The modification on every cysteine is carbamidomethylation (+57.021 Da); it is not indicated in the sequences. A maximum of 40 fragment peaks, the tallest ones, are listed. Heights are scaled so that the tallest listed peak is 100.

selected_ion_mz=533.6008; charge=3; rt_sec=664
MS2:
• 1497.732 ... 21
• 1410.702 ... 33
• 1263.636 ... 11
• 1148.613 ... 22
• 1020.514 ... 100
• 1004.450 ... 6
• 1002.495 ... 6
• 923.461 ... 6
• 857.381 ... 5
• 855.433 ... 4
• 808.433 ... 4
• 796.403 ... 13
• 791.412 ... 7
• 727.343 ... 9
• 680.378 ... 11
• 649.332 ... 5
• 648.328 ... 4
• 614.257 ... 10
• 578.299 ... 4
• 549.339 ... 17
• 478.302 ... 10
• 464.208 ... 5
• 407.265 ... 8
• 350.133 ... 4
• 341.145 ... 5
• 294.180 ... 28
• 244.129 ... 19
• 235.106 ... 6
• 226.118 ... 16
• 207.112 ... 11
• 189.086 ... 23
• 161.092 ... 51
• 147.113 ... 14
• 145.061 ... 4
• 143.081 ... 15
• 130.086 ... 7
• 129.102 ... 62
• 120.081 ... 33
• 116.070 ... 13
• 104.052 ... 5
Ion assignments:
y1 +K	147.11
y2 +F	294.18
y3 +L	407.27
y4 +A	478.30
y5 +A	549.34
y6 +M	680.38
y7 +Q	808.43
y8 +D	923.46
y9 +P	1020.51
y10 +K	1148.61
y11 +D	1263.64
y12 +F	1410.70
y13 +S	1497.73
b2 +TS	189.09
y1-H2O	129.10
y1-NH3	130.09
y7-NH3	791.41
y9-H2O	1002.50
a2	161.09
internal-AA	143.08
internal-SF-CO	207.11
internal-SF	235.11
internal-DK	244.13
internal-PDQ	341.15
internal-SFD	350.13
internal-PDQMAA	614.26
imm(M)	104.05
imm(F)	120.08
Interpretation: TSFDKPDQMAALFK, 99%
Mods: none
Molecular formula: C72H111N17O22S
Theoretical neutral mass: 1597.7810 Da
Error: -0.3 ppm
Bond coverage: 13 of 13
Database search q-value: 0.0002
Observed mass: 1597.781 Da
Order taken from the database: none

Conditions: Protease used: trypsin. The peptides were measured on Orbitrap Fusion Lumos.